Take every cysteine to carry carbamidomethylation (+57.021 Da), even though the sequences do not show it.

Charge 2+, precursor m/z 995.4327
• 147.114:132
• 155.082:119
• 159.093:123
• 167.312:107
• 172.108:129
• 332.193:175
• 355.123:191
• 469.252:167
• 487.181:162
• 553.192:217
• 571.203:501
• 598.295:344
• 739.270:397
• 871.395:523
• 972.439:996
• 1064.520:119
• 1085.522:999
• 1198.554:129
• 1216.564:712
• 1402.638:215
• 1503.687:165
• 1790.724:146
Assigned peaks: 147.11 = y1, 159.09 = immonium W, 172.11 = a2, 332.19 = y3, 355.12 = b4-NH3, 469.25 = y4, 487.18 = b5, 571.20 = b6-NH3, 598.30 = y5, 871.40 = y8, 972.44 = y9, 1085.52 = y10, 1198.55 = y11-H2O, 1216.56 = y11, 1402.64 = y12, 1503.69 = y13
Sequence: QAGDDTWMLTGTDEHGQK
Confidence in the match: 99%
Alternatives: nothing close
Modified residues: none | Chemical formula: C82H124N24O32S | Theoretical neutral mass: 1988.8534 Da | Precursor mass error: -1.3 ppm | Residues the ladder does not order: Q1-D5, G11-D13, G16-Q17

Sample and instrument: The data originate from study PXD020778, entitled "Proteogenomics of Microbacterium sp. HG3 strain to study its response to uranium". Source organism: Microbacterium sp. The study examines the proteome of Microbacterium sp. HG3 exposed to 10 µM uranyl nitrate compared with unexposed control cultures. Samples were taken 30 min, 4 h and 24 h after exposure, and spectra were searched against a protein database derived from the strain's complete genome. Recorded for this sample: strain: HG3. Digested with trypsin. Measured on Q Exactive HF.